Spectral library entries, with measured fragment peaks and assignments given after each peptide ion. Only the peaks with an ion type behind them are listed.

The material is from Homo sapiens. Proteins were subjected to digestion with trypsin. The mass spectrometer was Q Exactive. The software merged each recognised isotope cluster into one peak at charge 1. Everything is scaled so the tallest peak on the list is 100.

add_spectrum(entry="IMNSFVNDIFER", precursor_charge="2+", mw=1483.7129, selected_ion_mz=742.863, mass_to_charge=[174.087,175.119,202.082,217.097,217.137,235.107,245.131,246.090,304.162,315.113,329.146,331.140,333.124,349.150,359.174,451.228,564.315,679.340,793.385,892.450,1039.525,1126.552,1223.578,1240.598,1371.636], intensity=[2,10,3,1,49,2,18,9,7,3,3,3,3,8,8,18,21,4,53,62,43,49,15,100,12], ion=["int NS-CO","y1","int NS","int SF-H2O","a2","int SF","b2","int MN","y2","int MNS-H2O","int VND","int NSF-H2O","int MNS","int NSF","b3","y3","y4","y5","y6","y7","y8","y9","y10-NH3","y10","y11"])
Assignment confidence: almost certain

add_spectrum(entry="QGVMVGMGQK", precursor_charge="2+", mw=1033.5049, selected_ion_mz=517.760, mass_to_charge=[147.112,168.077,169.061,186.087,189.070,258.143,267.146,268.129,285.155,332.192,398.182,399.170,520.253,619.320,750.358,906.445], intensity=[9,10,5,6,6,10,5,25,21,20,8,20,100,48,54,9], ion=["y1","b2-H2O","b2-NH3","b2","int GM","y2-NH3","b3-H2O","b3-NH3","b3","y3","b4-H2O","b4-NH3","y5","y6","y7","y9"])
Assignment confidence: almost certain

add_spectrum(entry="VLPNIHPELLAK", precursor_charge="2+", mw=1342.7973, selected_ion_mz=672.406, mass_to_charge=[147.113,185.164,199.107,199.180,200.139,201.123,211.144,212.102,213.159,215.139,218.150,227.102,227.175,228.134,243.133,325.187,340.186,462.243,517.802,670.413,807.470,920.556,1131.652], intensity=[8,16,2,4,2,6,2,18,5,5,5,9,5,5,2,13,7,7,5,33,20,4,100], ion=["y1","a2","int PE-CO","int LL-CO","y2-H2O","y2-NH3","int LP","int PN","b2","int EL-CO","y2","int PE","int LL","int NI","int EL","int LPN","int PEL","int PNIH","y9(2+)","y6","y7","y8","y10"])
Assignment confidence: almost certain

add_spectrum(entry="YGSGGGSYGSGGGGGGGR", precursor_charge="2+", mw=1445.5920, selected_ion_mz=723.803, mass_to_charge=[175.119,221.092,259.102,308.124,460.228,517.244,548.209,574.267,661.302,718.323,881.385,968.420,1025.435,1082.462,1139.485,1226.506,1283.519], intensity=[4,12,4,5,10,5,6,23,26,100,51,17,24,23,19,5,5], ion=["y1","b2","int GSGG","b3","y6","y7","b7-H2O","y8","y9","y10","y11","y12","y13","y14","y15","y16","y17"])
Assignment confidence: almost certain